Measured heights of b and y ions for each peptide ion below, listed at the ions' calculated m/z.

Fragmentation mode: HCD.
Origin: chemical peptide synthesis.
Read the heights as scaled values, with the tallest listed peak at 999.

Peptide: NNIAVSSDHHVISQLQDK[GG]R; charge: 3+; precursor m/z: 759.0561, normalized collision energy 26
1200.670:40 y9
1101.601:90 y8
1024.038:260 y17 2+
988.517:100 y7
967.496:999 y16 2+
931.977:360 y15 2+
929.956:40 b17 2+
901.485:30 y6
882.443:400 y14 2+
838.927:60 y13 2+
795.411:20 y12 2+
773.426:30 y5
751.871:20 b14 2+
737.897:80 y11 2+
687.842:20 b13 2+
669.368:30 y10 2+
660.342:50 y4
644.326:40 b12 2+
587.784:30 b11 2+
538.249:10 b10 2+
532.284:20 y3
512.283:40 b5
417.257:110 y2
413.214:130 b4
342.177:290 b3
229.093:450 b2
175.119:20 y1

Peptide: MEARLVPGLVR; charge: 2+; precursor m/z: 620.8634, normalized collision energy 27
1066.608:100 b10
967.539:60 b9
753.498:70 y7
700.381:50 b6
640.414:40 y6
541.346:90 y5
490.822:999 y9 2+
488.229:40 b4
484.273:20 b9 2+
274.187:20 y2
261.090:30 b2
175.119:130 y1

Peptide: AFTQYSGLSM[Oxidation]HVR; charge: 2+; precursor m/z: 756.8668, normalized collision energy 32
1294.621:140 y11
1193.573:230 y10
1065.515:879 y9
902.451:999 y8
815.419:500 y7
758.398:80 y6
721.348:70 y12 2+
647.814:220 y11 2+
645.314:290 y5
611.282:60 b5
597.290:70 y10 2+
558.282:70 y4
533.261:110 y9 2+
451.729:20 y8 2+
448.219:70 b4
411.246:150 y3
408.213:30 y7 2+
320.160:180 b3
274.187:120 y2
219.113:549 b2
175.119:210 y1

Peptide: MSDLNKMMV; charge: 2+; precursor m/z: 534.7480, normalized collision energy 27
951.410:420 b8
937.448:769 y8
850.416:519 y7
820.369:999 b7
735.389:200 y6
689.329:340 b6
622.305:290 y5
561.234:50 b5
508.262:120 y4
476.208:60 b8 2+
447.191:40 b4
410.688:90 b7 2+
380.167:30 y3
334.107:270 b3
249.127:300 y2
219.080:340 b2
118.086:340 y1

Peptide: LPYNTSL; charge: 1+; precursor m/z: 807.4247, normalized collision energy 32
694.341:999 y6
676.330:344 b6
589.298:377 b5
488.250:644 b4
434.225:133 y4
374.207:389 b3
320.182:122 y3
219.134:100 y2
211.144:943 b2

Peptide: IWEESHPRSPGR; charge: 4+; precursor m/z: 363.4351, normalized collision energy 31
669.379:30 y6
576.281:899 y10 2+
511.760:629 y9 2+
447.239:480 y8 2+
426.207:20 b11 3+
416.225:110 y4
403.723:160 y7 2+
335.193:999 y6 2+
329.193:80 y3
300.171:20 b2
298.495:20 y8 3+
286.667:30 y5 2+
269.484:40 y7 3+
232.140:10 y2
175.119:100 y1
165.100:10 y3 2+

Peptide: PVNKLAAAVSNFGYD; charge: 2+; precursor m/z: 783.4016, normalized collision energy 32
1269.695:220 b13
1065.605:300 b11
951.562:190 b10
864.530:749 b9
765.462:739 b8
694.425:490 b7
623.388:400 b6
552.350:360 b5
533.306:270 b11 2+
501.198:350 y4
476.285:190 b10 2+
439.266:480 b4
432.769:180 b9 2+
383.235:140 b8 2+
354.130:130 y3
311.171:330 b3
297.108:999 y2
197.128:400 b2
134.045:100 y1

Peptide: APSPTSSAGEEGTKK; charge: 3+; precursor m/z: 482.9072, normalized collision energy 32
1094.532:140 y11
993.485:200 y10
906.453:110 y9
819.421:80 y8
748.384:320 y7
691.362:110 y6
688.339:130 y14 2+
639.812:779 y13 2+
596.296:999 y12 2+
562.320:160 y5
547.770:150 y11 2+
497.246:110 y10 2+
453.730:70 y9 2+
433.277:140 y4
374.695:120 y7 2+
256.129:90 b3
169.097:280 b2
147.113:100 y1